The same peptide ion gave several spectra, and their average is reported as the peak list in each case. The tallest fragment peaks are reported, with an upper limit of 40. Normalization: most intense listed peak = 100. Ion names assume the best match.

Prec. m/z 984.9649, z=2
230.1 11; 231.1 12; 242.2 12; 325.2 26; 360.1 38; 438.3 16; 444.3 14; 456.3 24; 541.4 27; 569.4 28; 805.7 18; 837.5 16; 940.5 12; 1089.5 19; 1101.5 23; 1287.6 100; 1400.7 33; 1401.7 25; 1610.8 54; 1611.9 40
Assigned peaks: {"837.5": "y7", "1101.5": "y9 +TY", "1287.6": "y11 +GE", "1400.7": "y12 +L", "1610.8": "y14 +PL", "456.3": "b4", "569.4": "b5 +L", "438.3": "b4-H2O", "541.4": "a5", "1401.7": "y12 M+1", "1611.9": "y14 M+1"}
ID: PFNPLLGETYEADYPDK - 90%
Chemical formula: C91H129N19O30
Calculated mass: 1967.9153 Da
Cleavages seen: 6 of 16

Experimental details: Sample source (organism): Zea mays. Fragmentation by HCD. Fragment m/z values are accurate only to about 0.5.